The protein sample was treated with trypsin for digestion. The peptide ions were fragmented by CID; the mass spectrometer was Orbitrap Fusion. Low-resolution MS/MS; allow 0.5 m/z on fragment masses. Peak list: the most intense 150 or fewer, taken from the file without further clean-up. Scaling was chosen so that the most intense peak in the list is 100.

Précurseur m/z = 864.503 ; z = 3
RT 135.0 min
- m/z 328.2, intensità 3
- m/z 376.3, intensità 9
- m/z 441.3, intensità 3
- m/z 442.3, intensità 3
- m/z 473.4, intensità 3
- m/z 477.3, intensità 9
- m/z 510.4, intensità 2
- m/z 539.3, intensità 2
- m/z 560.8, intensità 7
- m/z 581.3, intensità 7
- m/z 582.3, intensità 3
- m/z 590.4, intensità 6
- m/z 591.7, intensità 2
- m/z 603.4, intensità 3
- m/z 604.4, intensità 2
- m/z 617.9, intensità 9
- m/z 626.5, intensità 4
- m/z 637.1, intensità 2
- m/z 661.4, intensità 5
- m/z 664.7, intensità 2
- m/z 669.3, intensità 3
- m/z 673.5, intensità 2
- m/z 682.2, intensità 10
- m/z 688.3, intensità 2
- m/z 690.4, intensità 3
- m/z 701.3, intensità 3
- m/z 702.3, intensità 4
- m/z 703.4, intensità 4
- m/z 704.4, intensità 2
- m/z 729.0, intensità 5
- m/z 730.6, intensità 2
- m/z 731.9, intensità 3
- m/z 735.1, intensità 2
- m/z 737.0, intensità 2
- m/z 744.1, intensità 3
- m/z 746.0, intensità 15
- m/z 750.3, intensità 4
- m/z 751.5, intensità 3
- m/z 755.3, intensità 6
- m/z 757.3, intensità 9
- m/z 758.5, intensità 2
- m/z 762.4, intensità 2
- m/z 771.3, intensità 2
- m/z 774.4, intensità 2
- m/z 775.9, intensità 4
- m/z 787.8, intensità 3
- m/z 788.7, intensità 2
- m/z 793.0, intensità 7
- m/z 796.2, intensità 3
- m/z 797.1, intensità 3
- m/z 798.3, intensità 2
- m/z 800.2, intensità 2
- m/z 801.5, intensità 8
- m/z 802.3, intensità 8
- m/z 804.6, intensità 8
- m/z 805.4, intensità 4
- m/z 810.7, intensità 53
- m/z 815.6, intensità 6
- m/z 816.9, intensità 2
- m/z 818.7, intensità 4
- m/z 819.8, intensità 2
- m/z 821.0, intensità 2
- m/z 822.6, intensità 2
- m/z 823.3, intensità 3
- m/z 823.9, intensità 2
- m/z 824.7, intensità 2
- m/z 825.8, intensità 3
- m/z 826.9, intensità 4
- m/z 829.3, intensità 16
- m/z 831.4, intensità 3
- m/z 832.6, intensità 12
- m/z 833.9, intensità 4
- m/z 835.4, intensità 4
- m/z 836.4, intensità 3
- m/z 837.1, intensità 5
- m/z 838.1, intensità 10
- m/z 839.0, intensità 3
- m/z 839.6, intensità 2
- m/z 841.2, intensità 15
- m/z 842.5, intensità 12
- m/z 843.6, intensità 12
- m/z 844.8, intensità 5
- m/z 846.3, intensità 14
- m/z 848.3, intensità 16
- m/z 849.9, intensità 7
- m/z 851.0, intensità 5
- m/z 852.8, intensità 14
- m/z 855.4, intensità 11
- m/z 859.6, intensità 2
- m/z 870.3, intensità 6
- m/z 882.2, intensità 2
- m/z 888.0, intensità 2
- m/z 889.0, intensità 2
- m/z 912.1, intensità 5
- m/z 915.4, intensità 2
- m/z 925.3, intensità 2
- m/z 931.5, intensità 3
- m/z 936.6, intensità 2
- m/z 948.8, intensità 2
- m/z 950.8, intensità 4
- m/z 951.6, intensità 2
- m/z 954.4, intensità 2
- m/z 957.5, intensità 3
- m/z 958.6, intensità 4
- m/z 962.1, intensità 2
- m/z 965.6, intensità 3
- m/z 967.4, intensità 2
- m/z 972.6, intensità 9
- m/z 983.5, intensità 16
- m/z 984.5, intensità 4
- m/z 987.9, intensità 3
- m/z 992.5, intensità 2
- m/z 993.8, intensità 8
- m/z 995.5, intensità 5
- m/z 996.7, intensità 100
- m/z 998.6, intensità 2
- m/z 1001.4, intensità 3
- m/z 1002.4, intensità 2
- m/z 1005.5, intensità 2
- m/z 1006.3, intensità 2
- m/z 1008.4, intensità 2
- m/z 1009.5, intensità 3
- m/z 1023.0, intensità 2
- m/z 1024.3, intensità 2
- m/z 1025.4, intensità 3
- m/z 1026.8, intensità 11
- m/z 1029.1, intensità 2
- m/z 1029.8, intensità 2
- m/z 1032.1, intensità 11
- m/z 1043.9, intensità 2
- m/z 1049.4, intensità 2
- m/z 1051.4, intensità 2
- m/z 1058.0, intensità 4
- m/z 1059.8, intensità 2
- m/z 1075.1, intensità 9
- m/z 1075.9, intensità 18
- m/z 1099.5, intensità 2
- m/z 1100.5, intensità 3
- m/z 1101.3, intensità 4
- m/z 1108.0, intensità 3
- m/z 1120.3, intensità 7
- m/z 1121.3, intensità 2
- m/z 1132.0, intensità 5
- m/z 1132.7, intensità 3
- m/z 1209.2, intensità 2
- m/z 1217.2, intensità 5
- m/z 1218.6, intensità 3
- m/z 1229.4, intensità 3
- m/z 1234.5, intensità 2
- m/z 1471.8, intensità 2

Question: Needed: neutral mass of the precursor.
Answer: 2590.487 Da, calculated as (m/z − 1.00728) × 3.

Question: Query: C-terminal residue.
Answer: Lysine, written K.

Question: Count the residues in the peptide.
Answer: The peptide is 19 residues long.

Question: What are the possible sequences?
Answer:
  (tmt)-LVSNNILHNQQELPTALTK(tmt) | 99%

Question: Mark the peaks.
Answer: y1 +K(tmt) at 376.3; y2 +T at 477.3; y3 +L at 590.4; y4 +A at 661.4; y6 +PT at 859.6; y7 +L at 972.6; y11 at 1471.8; y16^2 at 1032.1; y17^2 +S at 1075.9; b7 at 983.5; b9^2 +HN at 617.9; b10^2 +Q at 682.2; b11^2 +Q at 746.0; b12^2 +E at 810.7; b12-18^2 at 801.5; y6-17 or a6 at 842.5; b7 iso1 at 984.5